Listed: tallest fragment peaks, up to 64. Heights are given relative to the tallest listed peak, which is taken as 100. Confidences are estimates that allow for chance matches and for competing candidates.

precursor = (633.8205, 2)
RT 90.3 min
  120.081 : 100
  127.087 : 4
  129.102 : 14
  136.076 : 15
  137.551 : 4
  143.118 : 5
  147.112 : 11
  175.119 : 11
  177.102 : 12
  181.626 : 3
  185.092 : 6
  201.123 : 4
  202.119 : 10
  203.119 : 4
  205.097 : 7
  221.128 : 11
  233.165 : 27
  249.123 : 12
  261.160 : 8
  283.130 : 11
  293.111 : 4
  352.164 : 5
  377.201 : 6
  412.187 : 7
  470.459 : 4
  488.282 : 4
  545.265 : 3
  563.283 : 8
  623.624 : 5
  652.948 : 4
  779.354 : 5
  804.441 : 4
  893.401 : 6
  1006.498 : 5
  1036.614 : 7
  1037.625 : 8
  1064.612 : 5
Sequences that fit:
1) FLLNTN(+0.98)WTEK: 95%
Modified residues: deamidation on N6 | Molecular formula: C59H87N13O18 | Precursor error: -2.2 ppm | Explained intensity: 53% | Bonds covered: 6 of 9 | Measured neutral mass: 1265.626 Da | Order not fixed by the main ion series: F1-L2, T5-N6, T8-E9
Fragment annotation:
120.081 immonium F
129.102 y(1)-H2O
147.112 y(1)
233.165 a(2)
261.160 b(2)
377.201 y(3)
488.282 b(4)
545.265 y(4)-H2O
563.283 y(4)
779.354 y(6)
893.401 y(7)
1006.498 y(8)

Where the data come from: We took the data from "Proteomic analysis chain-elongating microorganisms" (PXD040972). A chain-elongating enrichment culture dominated by Clostridium kluyveri was grown in batch bioreactors with ethanol as the only substrate (or with added acetate or butyrate) to test whether the catabolic stoichiometry shifts, for example to direct ethanol-to-hexanoate conversion. Whole-cell shotgun proteomics compared biomass from the inoculum with samples taken at the start of later metabolic phases of the ethanol-only batch, each injected in technical replicate. Sample details: organism: Clostridium kluyveri-dominated enrichment culture; material: cell pellet; medium: mineral medium. Enzyme used for proteolysis: trypsin. Acquisition: HCD on Q Exactive.